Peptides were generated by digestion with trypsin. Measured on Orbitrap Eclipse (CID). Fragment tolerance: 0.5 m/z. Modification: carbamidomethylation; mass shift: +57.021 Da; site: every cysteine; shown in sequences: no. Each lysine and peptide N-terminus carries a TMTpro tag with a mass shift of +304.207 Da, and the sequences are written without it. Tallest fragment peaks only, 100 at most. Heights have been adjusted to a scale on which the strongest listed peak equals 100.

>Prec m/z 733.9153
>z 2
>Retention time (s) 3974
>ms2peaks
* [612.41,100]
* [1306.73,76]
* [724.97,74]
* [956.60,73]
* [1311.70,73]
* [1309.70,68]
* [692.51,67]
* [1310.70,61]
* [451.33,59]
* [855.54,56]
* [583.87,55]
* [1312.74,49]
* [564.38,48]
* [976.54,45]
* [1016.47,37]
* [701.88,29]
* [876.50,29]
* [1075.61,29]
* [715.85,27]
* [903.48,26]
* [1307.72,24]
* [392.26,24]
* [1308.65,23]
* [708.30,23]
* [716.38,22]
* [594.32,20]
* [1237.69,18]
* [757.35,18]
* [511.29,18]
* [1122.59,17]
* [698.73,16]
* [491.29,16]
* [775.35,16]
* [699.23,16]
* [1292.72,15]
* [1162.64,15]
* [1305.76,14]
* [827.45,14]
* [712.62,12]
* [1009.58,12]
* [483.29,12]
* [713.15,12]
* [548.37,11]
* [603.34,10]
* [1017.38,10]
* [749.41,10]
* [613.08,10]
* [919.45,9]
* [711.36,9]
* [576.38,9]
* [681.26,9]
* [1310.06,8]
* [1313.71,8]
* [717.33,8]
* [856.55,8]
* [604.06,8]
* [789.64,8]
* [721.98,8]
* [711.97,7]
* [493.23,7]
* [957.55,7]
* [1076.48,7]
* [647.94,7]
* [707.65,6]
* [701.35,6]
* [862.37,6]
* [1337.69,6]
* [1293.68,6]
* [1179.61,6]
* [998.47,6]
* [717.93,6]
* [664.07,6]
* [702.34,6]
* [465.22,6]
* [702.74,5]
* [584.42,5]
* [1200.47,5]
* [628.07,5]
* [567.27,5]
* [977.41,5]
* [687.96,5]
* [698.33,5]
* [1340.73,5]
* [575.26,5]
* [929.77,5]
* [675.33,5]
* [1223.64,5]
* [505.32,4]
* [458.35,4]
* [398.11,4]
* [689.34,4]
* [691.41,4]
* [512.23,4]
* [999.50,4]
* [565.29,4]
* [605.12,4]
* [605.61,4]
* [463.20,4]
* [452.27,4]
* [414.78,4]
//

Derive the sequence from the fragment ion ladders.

In neutral form, the 2+ precursor at m/z 733.9153 has a mass of 1465.816 Da.

y series, reading in from the C-terminus, initial value water plus a proton (19.018):
y? 458.35: +439.33 = a gap that this step does not resolve
y? 775.35: +317.00 = a gap that could be M + W
y? 862.37: +87.02 = S
y? 919.45: +57.08 = G
y? 976.54: +57.09 = G
y? 1075.61: +99.07 = V
The whole peptide (MH+) lies 391.21 above the last y ion, matching S with the terminal +304.21

b series, read from the N-terminus, beginning at a proton (1.007):
b1 392.26: +391.25 = S with the terminal +304.21
b2 491.29: +99.03 = V
b3 548.37: +57.08 = G
b5 692.51: +144.14 = a gap that could be G + S
b6 749.41: +56.90 = G
b8 1009.58: +260.17 = a gap that could be E + M, or F + L/I, or L/I + M(+15.99), or P + Y
b9 1122.59: +113.01 = L/I
b10 1179.61: +57.02 = G
b11 1292.72: +113.11 = L/I
From the end of the b ladder to the whole peptide (MH+, less water): 156.09 = R

These steps get as far as SVGGSG{260.17}LGLR, leaving the gaps open. Leu and Ile weigh the same, so both are written L.

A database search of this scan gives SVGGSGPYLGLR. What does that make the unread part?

PY weighs 260.116, for the gap of 260.17.
The whole peptide comes to 1465.821 Da, against 1465.816 measured.

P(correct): 99%
Ions assigned: 392.26: b1, 458.35: y4, 463.20: a2, 491.29: b2, 548.37: b3, 603.34: y5-H2O, 692.51: b5, 701.35: y6-NH3, 724.97: p-H2O(2+), 749.41: b6, 775.35: y7, 862.37: y8, 919.45: y9, 976.54: y10, 977.41: y10 isotope, 1009.58: b8, 1075.61: y11, 1076.48: y11 isotope, 1122.59: b9, 1179.61: b10, 1292.72: b11, 1293.68: b11 isotope